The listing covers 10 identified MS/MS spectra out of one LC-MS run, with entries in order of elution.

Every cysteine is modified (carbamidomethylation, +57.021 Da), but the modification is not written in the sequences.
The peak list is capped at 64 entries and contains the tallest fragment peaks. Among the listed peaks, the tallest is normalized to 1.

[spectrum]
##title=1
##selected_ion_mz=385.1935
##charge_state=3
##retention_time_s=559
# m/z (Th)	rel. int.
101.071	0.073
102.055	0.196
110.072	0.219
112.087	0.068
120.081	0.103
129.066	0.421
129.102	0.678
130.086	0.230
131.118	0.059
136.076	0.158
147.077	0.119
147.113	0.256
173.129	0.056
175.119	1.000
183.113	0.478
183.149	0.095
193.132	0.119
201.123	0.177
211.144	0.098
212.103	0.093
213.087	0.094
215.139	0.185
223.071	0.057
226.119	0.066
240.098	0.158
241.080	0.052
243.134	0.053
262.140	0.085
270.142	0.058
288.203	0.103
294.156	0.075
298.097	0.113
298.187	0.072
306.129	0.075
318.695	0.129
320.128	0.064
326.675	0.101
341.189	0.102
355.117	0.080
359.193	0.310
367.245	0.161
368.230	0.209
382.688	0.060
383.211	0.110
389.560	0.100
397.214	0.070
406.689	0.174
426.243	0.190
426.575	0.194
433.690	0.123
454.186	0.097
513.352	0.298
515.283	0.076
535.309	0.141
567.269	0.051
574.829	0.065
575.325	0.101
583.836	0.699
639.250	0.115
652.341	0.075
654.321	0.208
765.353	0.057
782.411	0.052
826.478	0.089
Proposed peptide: EVICHGVPDK - 99%
Peak assignments: y1-H2O (129.102); y3 (359.193); y1 (147.113); y1-NH3 (130.086); H immonium (110.072); a1 (102.055); a2 (201.123); y7^2 (406.689); y6^2 (326.675); y2 (262.140); y5 (515.283); y6 (652.341)

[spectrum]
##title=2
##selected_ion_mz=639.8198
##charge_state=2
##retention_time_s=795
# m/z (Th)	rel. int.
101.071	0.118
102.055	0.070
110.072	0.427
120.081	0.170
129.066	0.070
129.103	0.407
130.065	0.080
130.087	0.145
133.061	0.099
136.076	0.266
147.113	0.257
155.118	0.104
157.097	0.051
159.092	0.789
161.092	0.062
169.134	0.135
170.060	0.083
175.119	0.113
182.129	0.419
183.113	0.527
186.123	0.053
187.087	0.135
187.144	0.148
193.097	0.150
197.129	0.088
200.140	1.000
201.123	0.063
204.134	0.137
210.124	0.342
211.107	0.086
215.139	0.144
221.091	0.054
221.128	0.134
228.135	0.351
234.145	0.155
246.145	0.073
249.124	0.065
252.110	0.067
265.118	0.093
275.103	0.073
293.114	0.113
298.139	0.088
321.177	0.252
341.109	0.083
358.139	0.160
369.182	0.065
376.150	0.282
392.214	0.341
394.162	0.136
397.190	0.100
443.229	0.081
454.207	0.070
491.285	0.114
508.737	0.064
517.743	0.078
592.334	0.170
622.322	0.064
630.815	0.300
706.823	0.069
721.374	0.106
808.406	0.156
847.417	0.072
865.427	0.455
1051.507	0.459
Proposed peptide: QVWGSETVASSK - 99%
Peak assignments: a2 (200.140); W immonium (159.092); int. TV-H2O (183.113); y10 (1051.507); y9 (865.427); y1-H2O (129.103); b2 (228.135); b2-H2O (210.124); y4 (392.214); prec-H2O^2 (630.815); y1 (147.113); y3 (321.177); y6 (592.334); y8 (808.406); y2 (234.145); y1-NH3 (130.087); a1 (101.071); y5 (491.285); y7 (721.374); b3-NH3 (397.190); b2-NH3 (211.107); y10-NH3^2 (517.743); y9-H2O (847.417); b4-NH3 (454.207); E immonium (102.055); int. TV (201.123)

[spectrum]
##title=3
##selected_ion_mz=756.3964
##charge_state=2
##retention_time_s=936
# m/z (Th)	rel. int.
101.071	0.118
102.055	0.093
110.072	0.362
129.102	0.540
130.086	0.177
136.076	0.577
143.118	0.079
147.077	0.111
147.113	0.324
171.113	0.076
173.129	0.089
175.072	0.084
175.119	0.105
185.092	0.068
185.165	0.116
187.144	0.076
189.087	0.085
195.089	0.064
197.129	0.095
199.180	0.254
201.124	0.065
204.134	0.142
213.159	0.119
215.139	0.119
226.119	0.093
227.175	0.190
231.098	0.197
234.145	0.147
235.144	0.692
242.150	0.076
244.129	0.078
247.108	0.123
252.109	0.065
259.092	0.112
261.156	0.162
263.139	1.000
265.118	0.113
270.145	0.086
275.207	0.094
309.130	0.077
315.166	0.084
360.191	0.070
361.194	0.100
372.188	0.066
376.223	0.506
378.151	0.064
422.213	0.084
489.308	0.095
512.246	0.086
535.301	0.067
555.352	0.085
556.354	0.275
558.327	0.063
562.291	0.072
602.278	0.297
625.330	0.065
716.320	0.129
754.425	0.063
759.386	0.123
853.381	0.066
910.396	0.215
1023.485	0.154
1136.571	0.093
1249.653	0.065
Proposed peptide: YVIIIGHNPDENK - 99%
Peak assignments: b2 (263.139); a2 (235.144); Y immonium (136.076); y1-H2O (129.102); b3 (376.223); H immonium (110.072); y1 (147.113); y5 (602.278); int. II-CO (199.180); y8 (910.396); int. II (227.175); y1-NH3 (130.086); y2 (261.156); y9 (1023.485); y6 (716.320); int. VI (213.159); int. VI-CO (185.165); b4 (489.308); y10 (1136.571); E immonium (102.055); y9^2 (512.246); int. IGHN (422.213); int. IG-CO (143.118); y2-NH3 (244.129); int. GHN (309.130); int. IG (171.113); y3-H2O (372.188); y7 (853.381); int. HN (252.109); y11 (1249.653); y11^2 (625.330); int. GH (195.089)

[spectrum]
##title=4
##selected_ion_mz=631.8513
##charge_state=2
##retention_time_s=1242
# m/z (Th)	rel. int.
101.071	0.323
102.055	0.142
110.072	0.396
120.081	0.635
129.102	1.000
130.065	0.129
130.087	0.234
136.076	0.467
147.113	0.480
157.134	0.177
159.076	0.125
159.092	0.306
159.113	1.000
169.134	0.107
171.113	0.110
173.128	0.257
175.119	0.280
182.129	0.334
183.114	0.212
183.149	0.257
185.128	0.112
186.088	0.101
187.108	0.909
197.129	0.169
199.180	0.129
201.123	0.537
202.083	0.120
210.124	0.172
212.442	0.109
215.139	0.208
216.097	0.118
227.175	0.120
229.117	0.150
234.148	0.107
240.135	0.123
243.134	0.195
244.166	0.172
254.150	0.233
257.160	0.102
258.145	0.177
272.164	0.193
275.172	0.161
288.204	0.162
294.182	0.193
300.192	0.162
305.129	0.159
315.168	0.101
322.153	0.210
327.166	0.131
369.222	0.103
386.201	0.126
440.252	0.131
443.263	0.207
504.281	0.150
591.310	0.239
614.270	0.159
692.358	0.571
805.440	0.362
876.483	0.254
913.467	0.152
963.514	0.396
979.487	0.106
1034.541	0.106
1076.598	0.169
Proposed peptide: SVLSAITSTQQK - 99%
Peak assignments: y1-H2O (129.102); a2 (159.113); b2 (187.108); y6 (692.358); y1 (147.113); y9 (963.514); y7 (805.440); Q immonium (101.071); y8 (876.483); y5 (591.310); y1-NH3 (130.087); y2-NH3 (258.145); y10 (1076.598); b3 (300.192); y2 (275.172); y4 (504.281); b5-H2O (440.252); y3-NH3 (386.201); y2-H2O (257.160)

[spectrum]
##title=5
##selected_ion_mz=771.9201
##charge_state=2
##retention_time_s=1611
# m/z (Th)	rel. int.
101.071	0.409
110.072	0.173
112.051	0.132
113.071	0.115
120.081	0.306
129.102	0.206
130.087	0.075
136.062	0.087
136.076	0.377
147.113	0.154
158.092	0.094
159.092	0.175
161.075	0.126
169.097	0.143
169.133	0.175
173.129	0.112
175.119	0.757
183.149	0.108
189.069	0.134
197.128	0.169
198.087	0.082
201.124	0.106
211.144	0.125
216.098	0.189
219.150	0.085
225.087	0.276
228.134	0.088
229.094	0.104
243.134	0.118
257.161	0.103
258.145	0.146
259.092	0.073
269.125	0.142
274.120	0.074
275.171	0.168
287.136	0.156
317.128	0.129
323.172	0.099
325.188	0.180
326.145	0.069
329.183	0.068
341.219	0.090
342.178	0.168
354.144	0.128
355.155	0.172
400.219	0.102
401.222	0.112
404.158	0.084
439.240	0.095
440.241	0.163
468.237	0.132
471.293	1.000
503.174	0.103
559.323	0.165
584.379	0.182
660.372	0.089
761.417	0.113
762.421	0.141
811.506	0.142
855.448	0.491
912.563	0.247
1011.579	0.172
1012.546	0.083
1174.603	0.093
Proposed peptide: GMQSQVTGGILPVQK - 99%
Peak assignments: y4 (471.293); Q immonium (101.071); y1-H2O (129.102); int. TGG (216.098); y5 (584.379); int. PVQ (325.188); y2 (275.171); y1 (147.113); y2-NH3 (258.145); y8 (811.506); b2 (189.069); b3 (317.128); a2 (161.075); y2-H2O (257.161); int. GGIL (341.219); int. GGI (228.134); b4 (404.158); int. TGG-H2O (198.087); y1-NH3 (130.087); int. QVT (329.183)

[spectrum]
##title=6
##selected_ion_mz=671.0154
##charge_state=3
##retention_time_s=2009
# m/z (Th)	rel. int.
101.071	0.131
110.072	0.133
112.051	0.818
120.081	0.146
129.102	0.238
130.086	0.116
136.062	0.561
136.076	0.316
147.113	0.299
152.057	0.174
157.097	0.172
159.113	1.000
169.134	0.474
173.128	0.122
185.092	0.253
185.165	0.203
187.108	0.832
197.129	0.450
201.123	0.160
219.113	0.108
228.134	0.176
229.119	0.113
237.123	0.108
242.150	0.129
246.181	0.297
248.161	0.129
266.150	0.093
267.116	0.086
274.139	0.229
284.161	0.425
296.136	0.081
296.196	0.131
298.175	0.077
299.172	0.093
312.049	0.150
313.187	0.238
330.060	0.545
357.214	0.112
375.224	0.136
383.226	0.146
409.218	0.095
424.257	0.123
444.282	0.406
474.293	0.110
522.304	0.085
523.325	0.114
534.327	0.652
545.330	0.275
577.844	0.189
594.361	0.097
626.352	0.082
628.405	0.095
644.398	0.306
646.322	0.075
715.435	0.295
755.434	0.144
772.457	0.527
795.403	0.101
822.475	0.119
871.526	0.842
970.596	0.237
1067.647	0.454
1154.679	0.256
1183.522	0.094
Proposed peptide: ASHLIDSATGDDISALPVTK - 90%
Peak assignments: y4 (444.282); y1 (147.113); y7 (715.435); y1-H2O (129.102); H immonium (110.072); y2 (248.161); y1-NH3 (130.086); b8 (795.403); b4 (409.218); y6 (628.405); b12 (1183.522); b5 (522.304); b3 (296.136)

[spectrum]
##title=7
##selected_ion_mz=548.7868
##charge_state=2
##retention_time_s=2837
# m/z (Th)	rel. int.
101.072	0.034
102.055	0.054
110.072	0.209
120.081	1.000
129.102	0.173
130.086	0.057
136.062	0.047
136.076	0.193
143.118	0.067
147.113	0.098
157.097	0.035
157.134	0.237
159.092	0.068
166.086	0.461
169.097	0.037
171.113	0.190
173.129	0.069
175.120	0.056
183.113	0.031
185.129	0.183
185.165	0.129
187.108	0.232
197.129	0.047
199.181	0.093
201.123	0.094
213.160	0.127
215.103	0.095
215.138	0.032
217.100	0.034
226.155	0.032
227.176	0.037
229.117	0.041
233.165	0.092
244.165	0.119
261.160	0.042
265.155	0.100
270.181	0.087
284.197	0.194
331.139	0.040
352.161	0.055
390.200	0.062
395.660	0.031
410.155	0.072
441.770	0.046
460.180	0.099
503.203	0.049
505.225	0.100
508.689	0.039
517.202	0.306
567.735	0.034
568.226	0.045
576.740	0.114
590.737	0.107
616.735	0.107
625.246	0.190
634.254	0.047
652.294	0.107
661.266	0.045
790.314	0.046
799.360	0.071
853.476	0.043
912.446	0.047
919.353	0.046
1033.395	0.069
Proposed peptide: ALLFFN[Deamidated]NEK - 90%
Peak assignments: F immonium (120.081); a2 (157.134); b2 (185.129); y1-H2O (129.102); y5 (652.294); y4 (505.225); y1 (147.113); y6 (799.360); y3 (390.200); y1-NH3 (130.086); E immonium (102.055); y7 (912.446)

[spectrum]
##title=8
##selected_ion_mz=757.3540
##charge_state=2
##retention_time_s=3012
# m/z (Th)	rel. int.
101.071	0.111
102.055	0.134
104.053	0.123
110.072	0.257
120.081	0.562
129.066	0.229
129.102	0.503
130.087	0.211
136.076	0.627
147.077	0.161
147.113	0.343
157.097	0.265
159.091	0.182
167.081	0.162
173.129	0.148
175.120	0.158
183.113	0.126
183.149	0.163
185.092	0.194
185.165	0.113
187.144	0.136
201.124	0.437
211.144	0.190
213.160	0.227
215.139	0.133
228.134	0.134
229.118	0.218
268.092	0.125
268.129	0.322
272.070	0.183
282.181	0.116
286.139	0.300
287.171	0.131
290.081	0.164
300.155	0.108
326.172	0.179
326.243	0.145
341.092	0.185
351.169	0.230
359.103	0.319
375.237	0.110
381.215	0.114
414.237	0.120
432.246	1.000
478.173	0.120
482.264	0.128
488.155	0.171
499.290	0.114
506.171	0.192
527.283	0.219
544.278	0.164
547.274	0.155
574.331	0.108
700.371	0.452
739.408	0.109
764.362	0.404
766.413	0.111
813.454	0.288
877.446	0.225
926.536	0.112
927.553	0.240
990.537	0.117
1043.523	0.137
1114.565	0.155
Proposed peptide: ECSFLLGENIGM[Oxidation]K - 99%
Peak assignments: F immonium (120.081); y1-H2O (129.102); y7 (764.362); y1 (147.113); b3-H2O (359.103); y3 (351.169); y8 (877.446); y1-NH3 (130.087); b4-H2O (506.171); b2-H2O (272.070); b2 (290.081); a1 (102.055); y3-CH4SO (287.171); M immonium (104.053); y9 (990.537); y9-CH4SO (926.536); int. LGE (300.155)

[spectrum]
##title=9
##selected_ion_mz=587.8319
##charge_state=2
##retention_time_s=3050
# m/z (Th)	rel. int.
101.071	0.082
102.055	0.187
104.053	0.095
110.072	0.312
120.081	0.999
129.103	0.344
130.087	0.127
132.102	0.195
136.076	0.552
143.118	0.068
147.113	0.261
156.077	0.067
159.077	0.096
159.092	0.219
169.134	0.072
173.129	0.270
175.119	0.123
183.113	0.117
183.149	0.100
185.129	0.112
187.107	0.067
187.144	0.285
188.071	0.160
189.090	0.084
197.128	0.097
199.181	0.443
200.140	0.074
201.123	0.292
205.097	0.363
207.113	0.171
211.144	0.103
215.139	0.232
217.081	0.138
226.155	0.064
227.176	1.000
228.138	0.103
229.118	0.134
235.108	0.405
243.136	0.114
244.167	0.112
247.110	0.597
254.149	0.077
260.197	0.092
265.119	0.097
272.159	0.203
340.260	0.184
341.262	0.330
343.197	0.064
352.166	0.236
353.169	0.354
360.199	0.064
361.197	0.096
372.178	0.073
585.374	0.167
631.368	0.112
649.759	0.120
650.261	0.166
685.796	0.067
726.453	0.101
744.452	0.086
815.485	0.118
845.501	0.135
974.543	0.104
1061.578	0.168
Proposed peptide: LSETIEELLK - 90%
Peak assignments: y1-H2O (129.103); b2 (201.123); a2 (173.129); y1 (147.113); E immonium (102.055); y9 (1061.578); y7 (845.501); y1-NH3 (130.087); b2-H2O (183.113); y5 (631.368); y8 (974.543); y2 (260.197); y6 (744.452)

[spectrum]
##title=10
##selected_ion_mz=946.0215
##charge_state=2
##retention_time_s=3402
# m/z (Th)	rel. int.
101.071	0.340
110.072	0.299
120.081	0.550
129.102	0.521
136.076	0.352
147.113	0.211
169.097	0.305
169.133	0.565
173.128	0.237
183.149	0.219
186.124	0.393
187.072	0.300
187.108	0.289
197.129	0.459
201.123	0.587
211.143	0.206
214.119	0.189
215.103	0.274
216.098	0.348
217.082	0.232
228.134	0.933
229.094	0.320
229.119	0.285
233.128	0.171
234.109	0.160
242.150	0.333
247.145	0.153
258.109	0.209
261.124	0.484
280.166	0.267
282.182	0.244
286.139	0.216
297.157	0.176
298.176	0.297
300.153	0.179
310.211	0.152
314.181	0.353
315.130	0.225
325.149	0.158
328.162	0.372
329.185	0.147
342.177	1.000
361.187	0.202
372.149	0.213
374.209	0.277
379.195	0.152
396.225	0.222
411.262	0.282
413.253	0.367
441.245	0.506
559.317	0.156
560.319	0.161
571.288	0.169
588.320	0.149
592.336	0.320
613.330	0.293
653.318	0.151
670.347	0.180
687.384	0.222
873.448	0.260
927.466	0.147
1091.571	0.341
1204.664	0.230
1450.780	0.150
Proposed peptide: LNNVFVIGEQGKPYISL - 90%
Peak assignments: b3 (342.177); b2 (228.134); y2-H2O (201.123); F immonium (120.081); b4 (441.245); int. NNV (328.162); a4 (413.253); a3 (314.181); Y immonium (136.076); y10 (1091.571); Q immonium (101.071); y5 (592.336); int. PYI (374.209); y11 (1204.664); int. GEQ (315.130); b6 (687.384); int. GEQG (372.149); int. NVF (361.187); b6-NH3 (670.347); int. IGE (300.153); b5-NH3 (571.288); a5 (560.319); b3-NH3 (325.149); y13 (1450.780); b5 (588.320)

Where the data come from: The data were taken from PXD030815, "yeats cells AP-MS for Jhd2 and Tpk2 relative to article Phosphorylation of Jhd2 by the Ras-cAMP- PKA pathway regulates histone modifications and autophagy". In terms of species, the sample is from Saccharomyces cerevisiae. The study asks how glucose availability, via the Ras-cAMP-PKA pathway, regulates histone H3K4 trimethylation through phosphorylation of the demethylase Jhd2 by the PKA subunit Tpk2. Affinity purification-mass spectrometry of tagged Jhd2 and Tpk2 from yeast was used to find interacting proteins and to map Jhd2 phosphorylation sites (S321, S340). Experimental condition: material: affinity-purified protein complexes from cell lysate; medium: YPD rich medium; time: grown to OD600 1.0; extract: anti-FLAG or IgG bead affinity purification, on-bead trypsin digest. Proteolysis: trypsin. Instrument = Q Exactive HF; fragmentation = HCD.